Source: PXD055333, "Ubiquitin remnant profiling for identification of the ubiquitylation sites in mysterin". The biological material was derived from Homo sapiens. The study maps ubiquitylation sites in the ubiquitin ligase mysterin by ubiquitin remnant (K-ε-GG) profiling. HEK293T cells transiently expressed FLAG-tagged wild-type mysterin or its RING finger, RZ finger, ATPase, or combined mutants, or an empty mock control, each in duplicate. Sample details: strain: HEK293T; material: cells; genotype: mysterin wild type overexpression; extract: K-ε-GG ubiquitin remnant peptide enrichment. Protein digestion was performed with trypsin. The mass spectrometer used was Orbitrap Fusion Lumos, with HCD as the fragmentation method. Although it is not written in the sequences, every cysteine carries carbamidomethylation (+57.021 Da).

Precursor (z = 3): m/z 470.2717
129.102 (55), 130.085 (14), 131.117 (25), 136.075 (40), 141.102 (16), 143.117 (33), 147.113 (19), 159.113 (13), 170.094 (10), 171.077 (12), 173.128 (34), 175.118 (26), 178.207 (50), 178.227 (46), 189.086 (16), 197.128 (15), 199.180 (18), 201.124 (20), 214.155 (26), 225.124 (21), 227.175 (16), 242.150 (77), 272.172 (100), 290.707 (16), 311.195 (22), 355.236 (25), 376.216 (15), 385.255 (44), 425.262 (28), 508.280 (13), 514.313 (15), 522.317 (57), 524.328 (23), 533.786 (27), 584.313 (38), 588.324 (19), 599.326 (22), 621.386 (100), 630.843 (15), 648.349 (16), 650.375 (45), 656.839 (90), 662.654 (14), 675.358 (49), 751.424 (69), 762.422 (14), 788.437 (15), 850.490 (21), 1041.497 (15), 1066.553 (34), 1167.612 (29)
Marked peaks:
m/z 175.118: y1
m/z 272.172: y2
m/z 385.255: y3
m/z 522.317: y4
m/z 650.375: y5
m/z 751.424: y6
m/z 376.216: y6^2
m/z 850.490: y7
m/z 1066.553: y9
m/z 533.786: y9^2
m/z 1167.612: y10
m/z 584.313: y10^2
m/z 648.349: y11^2
Rank 1: LKTSEVTQHLPR
Estimated confidence: 0.90
Not ruled out: nothing close
Theoretical neutral mass: 1407.7834 Da
Mass error: +7.0 ppm
Bond coverage: 10 of 11
From protein: Tyrosine-protein phosphatase non-receptor type 9 (PTPN9, P43378)
Residues: 217-228
Species: Homo sapiens
Measured neutral mass: 1407.793 Da
Cleavage: one end was not made by the enzyme
Order taken from the database: S4-E5